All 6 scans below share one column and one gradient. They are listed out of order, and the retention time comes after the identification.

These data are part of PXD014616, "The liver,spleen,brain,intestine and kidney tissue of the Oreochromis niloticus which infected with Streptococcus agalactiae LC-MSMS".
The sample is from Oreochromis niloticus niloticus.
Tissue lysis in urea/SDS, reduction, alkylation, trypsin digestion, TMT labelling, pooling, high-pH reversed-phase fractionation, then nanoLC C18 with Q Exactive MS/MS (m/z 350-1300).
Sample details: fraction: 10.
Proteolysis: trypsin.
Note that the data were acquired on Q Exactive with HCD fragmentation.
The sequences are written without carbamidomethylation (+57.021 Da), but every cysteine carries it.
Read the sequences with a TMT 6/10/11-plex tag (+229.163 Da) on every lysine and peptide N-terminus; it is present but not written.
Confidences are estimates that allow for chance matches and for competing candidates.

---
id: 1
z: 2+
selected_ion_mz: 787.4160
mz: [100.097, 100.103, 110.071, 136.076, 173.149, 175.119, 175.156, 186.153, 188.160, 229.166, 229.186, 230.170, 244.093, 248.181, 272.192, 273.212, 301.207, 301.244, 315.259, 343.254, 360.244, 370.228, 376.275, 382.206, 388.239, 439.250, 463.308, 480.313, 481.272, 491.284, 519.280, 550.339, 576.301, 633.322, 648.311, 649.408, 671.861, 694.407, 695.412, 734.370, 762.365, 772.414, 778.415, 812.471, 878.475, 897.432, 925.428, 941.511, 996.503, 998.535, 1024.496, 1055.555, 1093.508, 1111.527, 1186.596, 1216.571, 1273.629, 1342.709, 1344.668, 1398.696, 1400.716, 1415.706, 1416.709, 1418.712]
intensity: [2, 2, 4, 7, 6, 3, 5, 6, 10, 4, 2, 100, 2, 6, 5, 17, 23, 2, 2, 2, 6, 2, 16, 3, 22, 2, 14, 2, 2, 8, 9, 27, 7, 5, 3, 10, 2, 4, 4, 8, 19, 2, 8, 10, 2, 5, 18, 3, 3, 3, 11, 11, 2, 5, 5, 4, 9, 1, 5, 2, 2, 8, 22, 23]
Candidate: ASMGGEYVSSK
Posterior probability: 99%
Labelled peaks: 136.076 imm(Y); 230.170 cleaved tag; 244.093 int GGE; 273.212 a1; 301.207 b1; 360.244 a2; 370.228 b2-H2O; 376.275 y1; 388.239 b2; 463.308 y2; 491.284 a3; 519.280 b3; 550.339 y3; 576.301 b4; 633.322 b5; 649.408 y4; 734.370 a6; 762.365 b6; 778.415 prec-H2O++; 812.471 y5; 897.432 a7; 925.428 b7; 941.511 y6; 996.503 a8; 998.535 y7; 1024.496 b8; 1055.555 y8; 1093.508 b9-H2O; 1111.527 b9; 1186.596 y9; 1273.629 y10
Elution time: 41.2 minutes

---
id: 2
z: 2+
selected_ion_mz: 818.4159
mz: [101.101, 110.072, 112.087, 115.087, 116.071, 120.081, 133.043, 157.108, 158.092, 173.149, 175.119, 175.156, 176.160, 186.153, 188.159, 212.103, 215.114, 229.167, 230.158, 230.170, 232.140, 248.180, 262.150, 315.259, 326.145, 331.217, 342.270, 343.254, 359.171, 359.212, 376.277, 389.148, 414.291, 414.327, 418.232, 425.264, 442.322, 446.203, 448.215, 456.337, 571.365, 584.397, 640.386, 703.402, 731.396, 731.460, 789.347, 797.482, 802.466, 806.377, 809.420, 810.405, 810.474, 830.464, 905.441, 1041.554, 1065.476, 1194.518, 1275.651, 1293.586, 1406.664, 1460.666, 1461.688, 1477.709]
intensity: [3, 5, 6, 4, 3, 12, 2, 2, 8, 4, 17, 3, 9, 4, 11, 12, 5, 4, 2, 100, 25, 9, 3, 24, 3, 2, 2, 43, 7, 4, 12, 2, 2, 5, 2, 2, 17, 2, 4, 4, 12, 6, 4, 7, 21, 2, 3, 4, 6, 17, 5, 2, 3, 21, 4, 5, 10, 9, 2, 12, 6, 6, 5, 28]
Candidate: LVECVPNFSEGR
Posterior probability: 90%
Labelled peaks: 112.087 imm(R-NH3); 120.081 imm(F); 133.043 imm(C(cam)); 157.108 y1-H2O; 158.092 y1-NH3; 175.119 y1; 212.103 int PN; 215.114 y2-NH3; 230.170 cleaved tag; 232.140 y2; 315.259 a1; 343.254 b1; 359.171 int PNF; 389.148 int VEC; 414.327 a2; 442.322 b2; 446.203 int PNFS; 448.215 y4; 571.365 b3; 703.402 a4; 731.396 b4; 789.347 y7-NH3; 802.466 a5; 806.377 y7; 809.420 prec-H2O++; 830.464 b5; 905.441 y8; 1041.554 b7; 1065.476 y9; 1194.518 y10; 1275.651 b9; 1293.586 y11
Elution time: 60.4 minutes

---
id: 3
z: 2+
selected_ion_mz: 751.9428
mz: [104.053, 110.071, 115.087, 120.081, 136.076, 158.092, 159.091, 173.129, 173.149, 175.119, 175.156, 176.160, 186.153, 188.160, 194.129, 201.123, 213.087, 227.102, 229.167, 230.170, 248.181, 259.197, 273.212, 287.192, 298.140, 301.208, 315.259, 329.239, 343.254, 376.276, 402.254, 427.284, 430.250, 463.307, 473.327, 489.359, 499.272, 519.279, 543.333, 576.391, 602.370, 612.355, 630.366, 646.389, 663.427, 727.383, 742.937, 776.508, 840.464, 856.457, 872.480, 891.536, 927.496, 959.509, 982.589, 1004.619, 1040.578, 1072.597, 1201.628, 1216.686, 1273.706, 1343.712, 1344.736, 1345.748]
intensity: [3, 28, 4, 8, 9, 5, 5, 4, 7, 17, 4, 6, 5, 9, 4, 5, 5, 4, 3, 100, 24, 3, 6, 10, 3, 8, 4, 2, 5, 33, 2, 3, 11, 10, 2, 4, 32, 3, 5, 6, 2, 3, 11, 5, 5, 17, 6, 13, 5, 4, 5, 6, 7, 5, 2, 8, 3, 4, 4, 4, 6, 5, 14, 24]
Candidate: GPDIDLSLSK
Posterior probability: 99%
Labelled peaks: 230.170 cleaved tag; 259.197 a1; 287.192 b1; 376.276 y1; 463.307 y2; 499.272 b3; 576.391 y3; 612.355 b4; 663.427 y4; 727.383 b5; 742.937 prec-H2O++; 776.508 y5; 840.464 b6; 891.536 y6; 927.496 b7; 1004.619 y7; 1040.578 b8
Elution time: 60.9 minutes

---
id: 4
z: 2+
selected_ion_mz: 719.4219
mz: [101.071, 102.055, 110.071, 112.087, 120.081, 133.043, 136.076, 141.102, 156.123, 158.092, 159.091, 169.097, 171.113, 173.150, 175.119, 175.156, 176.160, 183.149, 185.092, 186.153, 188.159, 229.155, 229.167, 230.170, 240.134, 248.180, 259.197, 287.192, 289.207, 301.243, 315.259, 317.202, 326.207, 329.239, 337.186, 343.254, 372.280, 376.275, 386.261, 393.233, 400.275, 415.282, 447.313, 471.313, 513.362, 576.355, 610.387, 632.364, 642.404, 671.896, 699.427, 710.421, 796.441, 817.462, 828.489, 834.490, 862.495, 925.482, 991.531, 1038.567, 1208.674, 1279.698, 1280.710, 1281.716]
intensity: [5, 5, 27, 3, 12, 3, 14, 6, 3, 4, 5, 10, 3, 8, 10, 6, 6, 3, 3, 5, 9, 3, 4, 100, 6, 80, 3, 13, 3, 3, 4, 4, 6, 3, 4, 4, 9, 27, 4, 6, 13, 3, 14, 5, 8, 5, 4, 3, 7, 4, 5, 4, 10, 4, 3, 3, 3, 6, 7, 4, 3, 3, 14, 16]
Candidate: GLLEGYEAK
Posterior probability: 99%
Labelled peaks: 102.055 imm(E); 136.076 imm(Y); 230.170 cleaved tag; 259.197 a1; 287.192 b1; 372.280 a2; 376.275 y1; 400.275 b2; 447.313 y2; 513.362 b3; 576.355 y3; 642.404 b4; 699.427 b5; 710.421 prec-H2O++; 796.441 y5; 834.490 a6; 862.495 b6; 925.482 y6; 991.531 b7; 1038.567 y7
Elution time: 56.4 minutes

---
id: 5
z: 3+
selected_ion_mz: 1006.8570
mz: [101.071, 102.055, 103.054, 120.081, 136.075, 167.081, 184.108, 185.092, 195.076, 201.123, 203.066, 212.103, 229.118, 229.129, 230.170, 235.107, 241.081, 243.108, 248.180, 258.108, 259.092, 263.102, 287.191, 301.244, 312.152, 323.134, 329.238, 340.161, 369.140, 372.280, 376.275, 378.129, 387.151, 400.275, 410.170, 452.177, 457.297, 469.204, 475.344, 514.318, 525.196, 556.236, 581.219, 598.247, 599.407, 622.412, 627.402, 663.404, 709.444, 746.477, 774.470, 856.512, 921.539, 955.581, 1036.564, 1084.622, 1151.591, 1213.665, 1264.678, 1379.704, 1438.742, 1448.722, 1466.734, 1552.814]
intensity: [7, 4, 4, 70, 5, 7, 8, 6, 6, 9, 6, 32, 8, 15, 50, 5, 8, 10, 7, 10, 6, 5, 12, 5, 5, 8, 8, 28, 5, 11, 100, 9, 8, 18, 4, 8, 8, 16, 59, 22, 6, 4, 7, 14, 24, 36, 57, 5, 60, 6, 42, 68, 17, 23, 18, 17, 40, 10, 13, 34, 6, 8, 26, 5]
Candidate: GIGGIFFDDLDSPNQEEVFSFVK
Posterior probability: 99%
Labelled peaks: 101.071 imm(Q); 102.055 imm(E); 120.081 imm(F); 167.081 int SP-H2O; 184.108 int PN-CO; 185.092 int SP; 201.123 int DL-CO; 203.066 int DS; 212.103 int PN; 229.118 int DL; 230.170 cleaved tag; 235.107 int FS; 241.081 int EE-H2O; 243.108 int NQ; 258.108 int QE; 259.092 int EE; 263.102 int FD; 287.191 b1; 340.161 int PNQ; 369.140 int QEE-H2O; 372.280 a2; 376.275 y1; 378.129 int FDD; 387.151 int QEE; 400.275 b2; 410.170 int FFD; 457.297 b3; 469.204 int PNQE; 475.344 y2; 514.318 b4; 525.196 int FFDD; 598.247 int PNQEE; 599.407 a5; 622.412 y3; 627.402 b5; 709.444 y4; 746.477 a6; 774.470 b6; 856.512 y5; 921.539 b7; 955.581 y6; 1036.564 b8; 1084.622 y7; 1151.591 b9; 1213.665 y8; 1264.678 b10; 1379.704 b11; 1438.742 y10-NH3; 1448.722 b12-H2O; 1466.734 b12; 1552.814 y11
Elution time: 92.8 minutes

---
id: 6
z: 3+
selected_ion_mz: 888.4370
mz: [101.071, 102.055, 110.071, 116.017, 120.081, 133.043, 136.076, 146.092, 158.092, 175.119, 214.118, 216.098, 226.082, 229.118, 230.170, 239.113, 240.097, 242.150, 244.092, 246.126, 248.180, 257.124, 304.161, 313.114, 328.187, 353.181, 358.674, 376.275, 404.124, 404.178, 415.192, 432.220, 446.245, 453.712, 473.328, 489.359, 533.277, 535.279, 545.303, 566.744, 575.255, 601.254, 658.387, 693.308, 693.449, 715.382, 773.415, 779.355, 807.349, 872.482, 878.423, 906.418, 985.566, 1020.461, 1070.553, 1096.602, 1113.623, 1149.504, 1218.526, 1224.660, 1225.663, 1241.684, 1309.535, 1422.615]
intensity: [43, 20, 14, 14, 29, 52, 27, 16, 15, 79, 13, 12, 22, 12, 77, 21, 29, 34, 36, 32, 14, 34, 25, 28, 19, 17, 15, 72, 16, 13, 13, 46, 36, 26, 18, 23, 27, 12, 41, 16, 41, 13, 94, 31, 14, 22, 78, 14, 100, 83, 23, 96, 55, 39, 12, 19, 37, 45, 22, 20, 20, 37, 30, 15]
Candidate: TDSCNVNECIQQLVDLLQER
Posterior probability: 99%
Labelled peaks: 101.071 imm(Q); 102.055 imm(E); 133.043 imm(C(cam)); 158.092 y1-NH3; 175.119 y1; 214.118 int NV; 216.098 int NE-CO; 226.082 int NE-H2O; 229.118 int DL; 230.170 cleaved tag; 242.150 int IQ; 244.092 int NE; 257.124 int QQ; 304.161 y2; 328.187 int LVD; 404.124 int NEC; 415.192 y3-NH3; 432.220 y3; 446.245 b2; 533.277 b3; 545.303 y4; 658.387 y5; 693.308 b4; 773.415 y6; 779.355 a5; 807.349 b5; 872.482 y7; 878.423 a6; 906.418 b6; 985.566 y8; 1020.461 b7; 1096.602 y9-NH3; 1113.623 y9; 1149.504 b8; 1224.660 y10-NH3; 1225.663 y10-NH3 iso1; 1241.684 y10; 1309.535 b9; 1422.615 b10
Elution time: 92.2 minutes